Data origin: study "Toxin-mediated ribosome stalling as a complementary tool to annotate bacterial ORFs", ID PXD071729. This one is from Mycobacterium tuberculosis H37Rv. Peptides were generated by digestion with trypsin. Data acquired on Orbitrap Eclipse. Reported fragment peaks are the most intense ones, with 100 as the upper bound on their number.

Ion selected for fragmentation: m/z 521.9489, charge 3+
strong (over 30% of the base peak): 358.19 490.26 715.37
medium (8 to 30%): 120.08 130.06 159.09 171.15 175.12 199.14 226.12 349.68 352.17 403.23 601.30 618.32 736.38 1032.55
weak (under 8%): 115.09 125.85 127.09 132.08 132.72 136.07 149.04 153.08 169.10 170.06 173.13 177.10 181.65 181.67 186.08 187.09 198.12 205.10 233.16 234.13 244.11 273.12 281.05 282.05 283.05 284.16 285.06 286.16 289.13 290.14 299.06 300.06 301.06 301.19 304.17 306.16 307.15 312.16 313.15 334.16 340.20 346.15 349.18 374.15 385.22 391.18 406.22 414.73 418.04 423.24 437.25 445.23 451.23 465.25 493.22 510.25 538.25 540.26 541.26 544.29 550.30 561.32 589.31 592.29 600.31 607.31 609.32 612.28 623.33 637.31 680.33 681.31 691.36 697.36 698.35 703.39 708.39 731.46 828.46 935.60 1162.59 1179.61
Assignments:
- 175.12: y1
- 290.14: y2
- 403.23: y3
- 490.26: y4
- 618.32: y5
- 715.37: y6
- 358.19: y6^2+
- 828.46: y7
- 414.73: y7^2+
- 1032.55: y9
- 1179.61: y10
- 199.14: b2
- 385.22: b3
- 589.31: b5
- 736.38: b6
- 273.12: y2-NH3
- 600.31: y5-H2O
- 601.30: y5-NH3
- 697.36: y6-H2O
- 698.35: y6-NH3
- 349.18: y6-H2O^2+
- 349.68: y6-NH3^2+
- 406.22: y7-NH3^2+
- 1162.59: y10-NH3
- 171.15: a2
- 561.32: a5
- 708.39: a6
- 177.10: int(FG-CO)
- 198.12: int(PQ-CO)
- 205.10: int(FG)
- 226.12: int(PQ)
- 286.16: int(VW)
- 306.16: int(WF-CO)
- 313.15: int(PQS)
- 334.16: int(WF)
- 352.17: int(FGF)
- 391.18: int(WFG)
- 465.25: int(FGFI)
- 538.25: int(WFGF)
- 541.26: int(PQSID)
- 120.08: Imm-F
- 159.09: Imm-W
Sequence: VVWFGFIPQSIDR, confident
PTMs: none
Molecular formula: C76H110N18O18
Monoisotopic mass: 1562.8245 Da
Backbone bonds with an ion: 11 of 12
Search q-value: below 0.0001
Protein: Possible dioxygenase (Rv3161c, O53311)
Residues: 287-299